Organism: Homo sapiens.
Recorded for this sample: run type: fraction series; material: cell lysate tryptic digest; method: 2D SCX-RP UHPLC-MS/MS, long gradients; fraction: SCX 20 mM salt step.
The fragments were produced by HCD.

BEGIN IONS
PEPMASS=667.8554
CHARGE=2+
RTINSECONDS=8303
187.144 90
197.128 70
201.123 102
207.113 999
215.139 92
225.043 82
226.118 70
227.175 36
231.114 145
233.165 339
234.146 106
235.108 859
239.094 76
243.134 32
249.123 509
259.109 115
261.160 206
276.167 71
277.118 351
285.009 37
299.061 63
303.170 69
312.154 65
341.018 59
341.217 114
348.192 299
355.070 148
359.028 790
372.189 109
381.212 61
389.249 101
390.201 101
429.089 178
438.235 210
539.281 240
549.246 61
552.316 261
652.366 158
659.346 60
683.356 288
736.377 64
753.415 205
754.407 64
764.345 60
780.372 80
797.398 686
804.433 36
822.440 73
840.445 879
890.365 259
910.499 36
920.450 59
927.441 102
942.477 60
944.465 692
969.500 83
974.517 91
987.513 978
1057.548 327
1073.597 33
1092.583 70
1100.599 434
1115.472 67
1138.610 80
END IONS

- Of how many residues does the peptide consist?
  The peptide is 12 residues long.

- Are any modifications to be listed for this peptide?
  No, there is none to report.

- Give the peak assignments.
  y2: 234.146
y3: 381.212
y4: 438.235
y5: 539.281
y6: 652.366
y7: 753.415
y8: 840.445
y9: 987.513
y10: 1100.599
b2: 235.108
b3: 348.192
y8-H2O: 822.440
y9-H2O: 969.500
a2: 207.113
p-NH3²⁺: 659.346
int(TL-CO): 187.144
int(TL-H2O): 197.128
int(TL): 215.139
int(FL-CO): 233.165
int(FL): 261.160

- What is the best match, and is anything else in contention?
  SFLFSTLTGFSK 99%
Likely interfering peptide: EFLFNMYLTR (2+, m/z 667.33): y2 276.167, b2 277.118, y3 389.249, b3 390.201, y4 552.316, y5 683.356, y6 797.398, y7 944.465, y8 1057.548